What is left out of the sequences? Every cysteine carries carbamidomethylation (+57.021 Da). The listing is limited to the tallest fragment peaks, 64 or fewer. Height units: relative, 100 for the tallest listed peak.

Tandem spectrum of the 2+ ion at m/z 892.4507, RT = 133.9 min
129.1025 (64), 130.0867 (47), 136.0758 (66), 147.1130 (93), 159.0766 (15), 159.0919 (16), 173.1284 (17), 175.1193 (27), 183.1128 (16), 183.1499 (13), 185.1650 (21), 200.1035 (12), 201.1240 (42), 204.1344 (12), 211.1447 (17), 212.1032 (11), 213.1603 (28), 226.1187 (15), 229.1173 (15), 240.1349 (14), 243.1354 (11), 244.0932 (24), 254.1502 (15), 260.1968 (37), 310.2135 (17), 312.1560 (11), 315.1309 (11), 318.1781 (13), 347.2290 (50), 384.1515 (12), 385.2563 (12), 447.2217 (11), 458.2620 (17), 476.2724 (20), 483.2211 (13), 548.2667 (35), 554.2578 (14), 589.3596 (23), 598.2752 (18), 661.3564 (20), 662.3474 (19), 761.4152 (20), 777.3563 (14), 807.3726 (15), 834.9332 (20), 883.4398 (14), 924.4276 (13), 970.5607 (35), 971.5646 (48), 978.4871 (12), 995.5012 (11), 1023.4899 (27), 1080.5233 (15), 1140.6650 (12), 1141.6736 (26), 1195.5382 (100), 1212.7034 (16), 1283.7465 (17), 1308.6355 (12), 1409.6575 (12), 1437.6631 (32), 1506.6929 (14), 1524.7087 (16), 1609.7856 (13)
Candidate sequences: {"DLYNRDFVGDIESLK": 0.99}
Mods: none | Error: +4.5 ppm | Intensity explained: 55% | Observed mass: 1782.887 Da
Assigned peaks:
* 129.1025 = y1-H2O
* 130.0867 = y1-NH3
* 136.0758 = imm(Y)
* 147.1130 = y1
* 201.1240 = a2
* 229.1173 = b2
* 243.1354 = int. IE
* 260.1968 = y2
* 347.2290 = y3
* 458.2620 = y4-H2O
* 476.2724 = y4
* 589.3596 = y5
* 598.2752 = b10(2+)
* 761.4152 = y7
* 777.3563 = b6
* 834.9332 = y14(2+)
* 883.4398 = precursor-H2O(2+)
* 924.4276 = b7
* 995.5012 = a8
* 1023.4899 = b8
* 1080.5233 = b9
* 1195.5382 = b10
* 1308.6355 = b11
* 1437.6631 = b12
* 1506.6929 = b13-H2O
* 1524.7087 = b13
Probable co-eluting peptide: GTVDGAAAGLPLVLTENGK (2+), giving b2 159.0766, y2 204.1344, y3 318.1781, y4 447.2217, y5 548.2667, y6 661.3564, y9 970.5607, y11 1140.6650

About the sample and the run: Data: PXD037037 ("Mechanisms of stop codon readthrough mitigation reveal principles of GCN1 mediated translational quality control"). Species listed for the study: Caenorhabditis elegans and Homo sapiens. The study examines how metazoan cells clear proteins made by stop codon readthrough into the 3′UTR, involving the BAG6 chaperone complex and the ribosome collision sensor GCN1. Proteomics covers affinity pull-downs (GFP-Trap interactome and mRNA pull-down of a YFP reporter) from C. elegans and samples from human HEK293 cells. The protease used was trypsin. Spectra were acquired by HCD fragmentation; the instrument was Q Exactive HF.